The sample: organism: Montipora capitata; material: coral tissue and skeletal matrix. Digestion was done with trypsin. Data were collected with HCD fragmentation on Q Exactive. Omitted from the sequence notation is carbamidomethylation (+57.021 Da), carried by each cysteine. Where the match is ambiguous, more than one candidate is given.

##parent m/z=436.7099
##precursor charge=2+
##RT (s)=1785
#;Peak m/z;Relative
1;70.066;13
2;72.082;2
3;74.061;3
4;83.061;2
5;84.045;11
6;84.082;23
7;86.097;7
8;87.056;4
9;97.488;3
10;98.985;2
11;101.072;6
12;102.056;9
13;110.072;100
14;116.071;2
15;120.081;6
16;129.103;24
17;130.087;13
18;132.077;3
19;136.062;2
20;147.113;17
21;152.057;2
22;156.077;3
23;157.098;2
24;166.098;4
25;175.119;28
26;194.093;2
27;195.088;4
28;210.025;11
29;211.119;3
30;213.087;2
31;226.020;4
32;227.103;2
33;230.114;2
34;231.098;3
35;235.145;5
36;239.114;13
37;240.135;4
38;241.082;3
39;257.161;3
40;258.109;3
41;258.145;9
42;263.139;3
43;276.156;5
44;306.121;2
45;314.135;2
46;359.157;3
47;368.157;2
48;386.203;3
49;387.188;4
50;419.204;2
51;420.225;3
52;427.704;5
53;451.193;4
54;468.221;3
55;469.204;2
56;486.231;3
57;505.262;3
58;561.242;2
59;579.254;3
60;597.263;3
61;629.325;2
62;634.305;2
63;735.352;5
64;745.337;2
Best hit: HTETQEK
Estimated probability: 99%
Lower-ranked matches: none close
Chemical formula: C35H57N11O15
Monoisotopic mass: 871.4036 Da
Precursor error: +1.9 ppm
Explained intensity: 66%
Bonds covered: 6 of 6
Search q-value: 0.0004
Assignments:
- imm T, 74.061
- imm E-H2O, 84.045
- imm K-NH3, 84.082
- imm Q, 101.072
- imm E, 102.056
- imm H, 110.072
- y1-H2O, 129.103
- y1-NH3, 130.087
- y1, 147.113
- a2, 211.119
- int(TE-H2O), 213.087
- int(TQ), 230.114
- int(TE), 231.098
- b2, 239.114
- int(QE), 258.109
- y2-H2O, 258.145
- y2, 276.156
- int(ETQ), 359.157
- b3, 368.157
- y3-H2O, 386.203
- y3-NH3, 387.188
- precursor-H2O^2, 427.704
- b4-H2O, 451.193
- b4, 469.204
- y4, 505.262
- b5-H2O, 579.254
- b5, 597.263
- y5, 634.305
- y6, 735.352